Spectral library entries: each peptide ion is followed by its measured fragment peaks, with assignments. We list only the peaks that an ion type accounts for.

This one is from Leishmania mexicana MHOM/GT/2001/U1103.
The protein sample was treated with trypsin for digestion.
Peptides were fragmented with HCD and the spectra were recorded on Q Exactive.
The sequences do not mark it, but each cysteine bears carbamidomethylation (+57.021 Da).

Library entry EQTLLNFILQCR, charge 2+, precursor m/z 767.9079
240.098 | 42 b2-H2O
258.109 | 16 b2
341.145 | 52 b3-H2O
359.153 | 9 b3
463.212 | 9 y3
576.292 | 37 y4
689.375 | 38 y5
836.454 | 66 y6
950.483 | 100 y7
1063.569 | 60 y8
1176.647 | 10 y9
1177.654 | 11 y9 M+1
1277.701 | 38 y10
Chance of being right: 0.99

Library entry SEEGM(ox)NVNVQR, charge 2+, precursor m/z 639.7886
189.087 | 79 a2
217.082 | 43 b2
286.150 | 10 y2-NH3
303.178 | 29 y2
346.124 | 7 b3
402.246 | 23 y3
499.266 | 9 y4-NH3
516.288 | 100 y4
615.356 | 37 y5
712.368 | 6 y6-NH3
729.400 | 57 y6
812.438 | 20 y7-CH4SO
869.456 | 82 y8-CH4SO
933.448 | 18 y8
998.502 | 48 y9-CH4SO
Chance of being right: 0.99

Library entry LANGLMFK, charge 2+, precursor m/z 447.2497
185.129 | 27 b2
243.109 | 35 internal ANG
276.170 | 16 y2-H2O
285.156 | 100 internal NGL
294.181 | 87 y2
302.154 | 14 internal GLM
328.197 | 22 a4
338.183 | 14 b4-H2O
339.166 | 17 b4-NH3
356.193 | 18 b4
425.222 | 57 y3
538.305 | 10 y4
595.327 | 25 y5
692.341 | 11 y6-NH3
709.370 | 38 y6
780.407 | 39 y7
Chance of being right: 0.99

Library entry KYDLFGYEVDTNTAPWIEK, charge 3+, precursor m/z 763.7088
193.097 | 16 internal GY-CO
216.098 | 16 internal TN
221.092 | 9 internal GY
256.145 | 27 internal PW-CO
258.145 | 20 y2-H2O
270.145 | 8 internal TAP
276.156 | 18 y2
284.139 | 72 internal PW
293.112 | 9 internal YE
350.135 | 9 internal GYE
355.176 | 12 internal APW
389.239 | 30 y3
397.224 | 26 internal PWI
407.194 | 13 b3
433.210 | 8 internal DLFG
520.278 | 11 b4
526.265 | 21 internal PWIE
575.319 | 14 y4
639.352 | 9 a5
667.345 | 14 b5
672.371 | 100 y5
724.366 | 25 b6
743.411 | 26 y6
844.457 | 16 y7
859.436 | 12 a7
887.428 | 22 b7
958.495 | 9 y8
1016.470 | 33 b8
1157.552 | 9 y10-NH3
1174.570 | 8 y10
1230.567 | 10 b10
Chance of being right: 0.99

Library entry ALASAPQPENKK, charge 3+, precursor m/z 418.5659
185.129 | 21 b2
198.124 | 13 internal PQ-CO
209.091 | 7 internal PE-H2O
226.118 | 50 internal PQ
227.102 | 7 internal PE
243.145 | 11 internal NK
275.208 | 6 y2
308.174 | 3 y5++
325.188 | 6 b4-H2O
341.145 | 15 internal PEN
363.693 | 4 y6-NH3++
372.225 | 3 y3-NH3
389.252 | 13 y3
420.732 | 16 y7++
452.216 | 8 internal PQPE
456.251 | 3 y8++
469.240 | 20 internal PENK
500.283 | 4 y4-H2O
518.293 | 4 y4
597.338 | 7 y5-H2O
598.320 | 9 y5-NH3
615.346 | 100 y5
725.392 | 6 y6-H2O
726.380 | 15 y6-NH3
840.456 | 23 y7
Chance of being right: 0.99